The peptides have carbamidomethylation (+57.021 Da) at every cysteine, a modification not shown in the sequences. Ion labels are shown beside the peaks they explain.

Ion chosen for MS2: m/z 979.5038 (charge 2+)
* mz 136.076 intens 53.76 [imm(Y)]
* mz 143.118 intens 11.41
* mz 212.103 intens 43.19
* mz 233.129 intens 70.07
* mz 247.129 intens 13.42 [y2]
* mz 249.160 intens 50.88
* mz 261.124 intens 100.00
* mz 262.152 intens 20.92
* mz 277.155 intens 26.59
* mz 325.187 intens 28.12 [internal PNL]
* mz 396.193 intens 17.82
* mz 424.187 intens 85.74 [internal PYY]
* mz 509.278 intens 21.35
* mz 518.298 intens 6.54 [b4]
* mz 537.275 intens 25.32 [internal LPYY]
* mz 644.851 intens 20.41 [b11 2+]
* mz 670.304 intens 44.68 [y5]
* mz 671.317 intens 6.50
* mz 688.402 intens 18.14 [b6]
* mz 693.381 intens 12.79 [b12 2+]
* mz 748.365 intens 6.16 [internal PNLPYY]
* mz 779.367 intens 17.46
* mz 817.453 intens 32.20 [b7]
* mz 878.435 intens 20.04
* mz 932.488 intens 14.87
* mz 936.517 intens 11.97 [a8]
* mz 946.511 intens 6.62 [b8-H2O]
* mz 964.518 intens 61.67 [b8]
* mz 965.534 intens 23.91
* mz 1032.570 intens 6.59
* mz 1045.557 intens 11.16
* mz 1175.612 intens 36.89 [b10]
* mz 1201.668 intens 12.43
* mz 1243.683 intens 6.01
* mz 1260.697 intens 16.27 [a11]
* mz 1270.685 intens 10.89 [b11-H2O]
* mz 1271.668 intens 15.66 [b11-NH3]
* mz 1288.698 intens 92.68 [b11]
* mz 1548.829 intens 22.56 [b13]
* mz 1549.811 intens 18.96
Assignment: KFELGLEFPNLPYYID, 0.99
PTMs: none
Calculated monoisotopic mass: 1956.9873 Da
Precursor error: +2.9 ppm
Intensity explained: 55%
Cleavages seen: 9 of 15
Source protein: Glutathione S-transferase class-mu 26 kDa isozyme (P08515)
Location: 45-60
Neutral mass: 1956.993 Da
Cleavage: one end was not made by the enzyme

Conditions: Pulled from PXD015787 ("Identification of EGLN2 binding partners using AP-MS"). The origin of the sample is Homo sapiens. Digest: trypsin. Instrument used: Q Exactive. Fragmentation used: HCD.